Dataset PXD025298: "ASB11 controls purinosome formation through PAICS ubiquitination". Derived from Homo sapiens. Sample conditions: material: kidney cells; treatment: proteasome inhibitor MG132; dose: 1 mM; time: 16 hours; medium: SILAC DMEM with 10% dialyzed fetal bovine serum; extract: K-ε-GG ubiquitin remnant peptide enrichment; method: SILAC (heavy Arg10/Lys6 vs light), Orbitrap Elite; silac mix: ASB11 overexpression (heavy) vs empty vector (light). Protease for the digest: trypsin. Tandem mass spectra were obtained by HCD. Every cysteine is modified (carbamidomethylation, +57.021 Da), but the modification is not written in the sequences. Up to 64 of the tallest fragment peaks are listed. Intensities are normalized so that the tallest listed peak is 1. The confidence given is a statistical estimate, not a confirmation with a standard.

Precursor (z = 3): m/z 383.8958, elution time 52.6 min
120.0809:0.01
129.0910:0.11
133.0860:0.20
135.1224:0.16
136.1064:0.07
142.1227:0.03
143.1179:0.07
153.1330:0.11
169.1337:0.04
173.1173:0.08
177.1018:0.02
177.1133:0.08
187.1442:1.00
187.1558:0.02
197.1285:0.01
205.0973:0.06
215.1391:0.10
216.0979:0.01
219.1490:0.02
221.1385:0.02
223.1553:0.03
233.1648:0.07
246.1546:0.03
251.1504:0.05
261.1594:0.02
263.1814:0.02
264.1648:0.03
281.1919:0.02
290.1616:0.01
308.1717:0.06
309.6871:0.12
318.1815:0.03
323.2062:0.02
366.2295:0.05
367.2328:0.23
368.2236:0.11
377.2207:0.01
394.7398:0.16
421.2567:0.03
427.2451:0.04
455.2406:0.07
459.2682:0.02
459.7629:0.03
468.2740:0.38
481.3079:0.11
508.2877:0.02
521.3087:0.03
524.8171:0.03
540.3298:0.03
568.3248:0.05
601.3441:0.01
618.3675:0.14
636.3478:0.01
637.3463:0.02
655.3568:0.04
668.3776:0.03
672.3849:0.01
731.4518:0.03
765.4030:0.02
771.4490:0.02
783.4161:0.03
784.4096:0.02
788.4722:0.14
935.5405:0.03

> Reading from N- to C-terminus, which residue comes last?
That is lysine (K).

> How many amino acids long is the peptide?
A total of 10 residues.

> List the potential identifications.
TLFGLHLSQK[Label:13C(6)]
Conf.: firm
Lower-ranked matches: none

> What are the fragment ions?
immonium F = 120.0809 | y1-18 = 135.1224 | y1-17 = 136.1064 | y1 = 153.1330 | internal FG-28 = 177.1018 | a2 = 187.1442 | b2-18 = 197.1285 | internal FG = 205.0973 | b2 = 215.1391 | internal SQ = 216.0979 | internal LH-28 = 223.1553 | internal LF-28 = 233.1648 | internal LH = 251.1504 | internal LF = 261.1594 | y2-18 = 263.1814 | y2-17 = 264.1648 | y2 = 281.1919 | internal GLH = 308.1717 | y5^2 = 309.6871 | internal LFG = 318.1815 | y6^2 = 366.2295 | y3 = 368.2236 | y7^2 = 394.7398 | internal GLHL = 421.2567 | internal FGLH = 455.2406 | y8-18^2 = 459.2682 | y8-17^2 = 459.7629 | y8^2 = 468.2740 | y4 = 481.3079 | y9^2 = 524.8171 | y5-17 = 601.3441 | y5 = 618.3675 | y6 = 731.4518 | y7-17 = 771.4490 | y7 = 788.4722 | y8 = 935.5405

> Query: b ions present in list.
b2.

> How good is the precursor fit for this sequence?
Error +0.6 ppm vs. calculated m/z 383.8956.